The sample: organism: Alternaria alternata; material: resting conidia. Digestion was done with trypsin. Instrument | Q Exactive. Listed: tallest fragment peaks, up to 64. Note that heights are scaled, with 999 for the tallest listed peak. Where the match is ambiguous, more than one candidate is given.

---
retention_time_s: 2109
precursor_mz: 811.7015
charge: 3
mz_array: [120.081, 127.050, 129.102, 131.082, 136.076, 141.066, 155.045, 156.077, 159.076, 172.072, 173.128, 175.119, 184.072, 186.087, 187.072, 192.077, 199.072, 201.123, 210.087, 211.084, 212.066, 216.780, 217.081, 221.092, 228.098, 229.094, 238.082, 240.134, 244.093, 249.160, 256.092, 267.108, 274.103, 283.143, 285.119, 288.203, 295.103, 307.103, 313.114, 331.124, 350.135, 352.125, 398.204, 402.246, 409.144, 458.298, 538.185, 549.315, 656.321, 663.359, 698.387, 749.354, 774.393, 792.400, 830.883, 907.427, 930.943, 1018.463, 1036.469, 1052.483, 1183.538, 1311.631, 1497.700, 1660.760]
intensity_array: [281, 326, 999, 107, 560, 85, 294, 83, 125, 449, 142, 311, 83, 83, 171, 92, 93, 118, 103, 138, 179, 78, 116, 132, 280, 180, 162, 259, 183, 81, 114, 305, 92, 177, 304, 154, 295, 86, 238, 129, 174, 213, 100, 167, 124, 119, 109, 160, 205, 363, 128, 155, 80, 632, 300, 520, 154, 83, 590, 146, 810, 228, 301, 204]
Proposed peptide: GNGTGGESIYGEKFEDENFNLR - secure
Molecular formula: C104H153N29O39
Calculated monoisotopic mass: 2432.0880 Da
Mass error: -2.2 ppm
Explained intensity: 68%
Source protein: Peptidyl-prolyl cis-trans isomerase (AA0117_g1299, A0A177DYN7)
Residues: 77-98
Order not fixed by the main ion series: G1-N2, G5-E7, S8-I9, G11-E12
Annotation:
120.081,imm(F)
131.082,GT-CO internal
136.076,imm(Y)
141.066,GT-H2O internal
155.045,b2-NH3
159.076,GT internal
172.072,b2
173.128,SI-CO internal
175.119,y1
187.072,GE internal
199.072,ES-H2O internal
201.123,SI internal
211.084,b3-H2O
212.066,b3-NH3
217.081,ES internal
221.092,YG internal
229.094,b3
244.093,EN internal
256.092,GES-H2O internal
274.103,GES internal
288.203,y2
313.114,b4-NH3
331.124,GGES internal
350.135,YGE internal
402.246,y3
549.315,y4
656.321,y10 2+
663.359,y5
749.354,y12 2+
774.393,y6-H2O
792.400,y6
830.883,y13 2+
907.427,y7
930.943,y15 2+
1018.463,y8-H2O
1036.469,y8
1052.483,y18 2+
1183.538,y9
1311.631,y10
1497.700,y12
1660.760,y13